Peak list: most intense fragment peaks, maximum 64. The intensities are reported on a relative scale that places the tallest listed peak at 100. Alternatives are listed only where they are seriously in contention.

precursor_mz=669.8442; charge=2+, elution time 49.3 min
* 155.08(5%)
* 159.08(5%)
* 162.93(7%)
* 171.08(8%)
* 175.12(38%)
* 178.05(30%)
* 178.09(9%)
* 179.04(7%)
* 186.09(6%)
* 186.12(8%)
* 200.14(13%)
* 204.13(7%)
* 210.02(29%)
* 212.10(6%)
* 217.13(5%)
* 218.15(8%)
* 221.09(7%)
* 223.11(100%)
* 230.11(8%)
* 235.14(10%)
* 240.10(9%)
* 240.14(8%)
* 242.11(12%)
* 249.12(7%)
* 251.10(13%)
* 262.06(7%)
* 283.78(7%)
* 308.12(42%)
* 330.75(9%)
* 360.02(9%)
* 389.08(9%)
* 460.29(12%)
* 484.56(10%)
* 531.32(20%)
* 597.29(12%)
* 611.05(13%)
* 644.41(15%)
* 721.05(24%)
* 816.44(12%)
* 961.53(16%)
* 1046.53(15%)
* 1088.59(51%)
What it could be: {"SYGAANMLAGQKK": "65%"}
Fragment annotation:
* 155.08(5%) unknown
* 159.08(5%) unknown
* 162.93(7%) unknown
* 171.08(8%) unknown
* 175.12(38%) unknown
* 178.05(30%) unknown
* 178.09(9%) unknown
* 179.04(7%) unknown
* 186.09(6%) unknown
* 186.12(8%) unknown
* 200.14(13%) unknown
* 204.13(7%) unknown
* 210.02(29%) unknown
* 212.10(6%) unknown
* 217.13(5%) unknown
* 218.15(8%) unknown
* 221.09(7%) unknown
* 223.11(100%) a2
* 230.11(8%) unknown
* 235.14(10%) unknown
* 240.10(9%) unknown
* 240.14(8%) unknown
* 242.11(12%) unknown
* 249.12(7%) unknown
* 251.10(13%) b2
* 262.06(7%) unknown
* 283.78(7%) unknown
* 308.12(42%) b3
* 330.75(9%) unknown
* 360.02(9%) unknown
* 389.08(9%) unknown
* 460.29(12%) y4
* 484.56(10%) unknown
* 531.32(20%) y5
* 597.29(12%) unknown
* 611.05(13%) unknown
* 644.41(15%) y6
* 721.05(24%) unknown
* 816.44(12%) unknown
* 961.53(16%) unknown
* 1046.53(15%) unknown
* 1088.59(51%) y11

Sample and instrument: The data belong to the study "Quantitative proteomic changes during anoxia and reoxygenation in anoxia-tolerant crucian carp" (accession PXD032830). The sample: organism: Carassius carassius. Cleavage enzyme: trypsin. Spectra from Q Exactive.